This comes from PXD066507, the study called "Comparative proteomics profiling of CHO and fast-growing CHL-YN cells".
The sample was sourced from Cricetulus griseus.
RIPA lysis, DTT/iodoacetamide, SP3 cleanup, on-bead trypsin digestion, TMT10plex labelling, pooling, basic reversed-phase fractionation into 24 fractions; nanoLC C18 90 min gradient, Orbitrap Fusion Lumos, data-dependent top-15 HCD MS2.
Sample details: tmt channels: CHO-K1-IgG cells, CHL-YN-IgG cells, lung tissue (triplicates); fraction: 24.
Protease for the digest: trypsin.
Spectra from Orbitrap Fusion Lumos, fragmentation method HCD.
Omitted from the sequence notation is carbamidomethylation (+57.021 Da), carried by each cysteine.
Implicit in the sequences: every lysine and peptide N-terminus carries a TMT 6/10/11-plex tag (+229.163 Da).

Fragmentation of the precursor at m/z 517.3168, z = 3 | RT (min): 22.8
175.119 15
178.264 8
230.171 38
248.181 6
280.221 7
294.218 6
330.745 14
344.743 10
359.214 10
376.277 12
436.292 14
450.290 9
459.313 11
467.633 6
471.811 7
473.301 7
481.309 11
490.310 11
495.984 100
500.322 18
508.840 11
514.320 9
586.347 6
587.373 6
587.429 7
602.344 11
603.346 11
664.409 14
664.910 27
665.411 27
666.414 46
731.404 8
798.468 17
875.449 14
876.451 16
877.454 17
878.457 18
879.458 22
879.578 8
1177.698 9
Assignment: KTPNQM(+15.99)K
Estimated probability: 0.90
PTMs: oxidation on M6
Chemical formula: C59[13C]12H123N14[15N]3O18S
Precursor mass error: +1.2 ppm
Matched intensity: 36%
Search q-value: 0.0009
Source protein: Serine/arginine-rich splicing factor 10 (Srsf10, A0A9J7JE67)
Residues: 91-97
Species: Cricetulus griseus
Precursor neutral mass: 1548.929 Da
Peak annotations:
cleaved tag	230.17
b1^2	294.22
b2^2	344.74
y1	376.28
b4^2	450.29
y2-64	459.31
p-64^3	495.98
b5^2	514.32
y3-64	587.37
b1	587.43
y5-64	798.47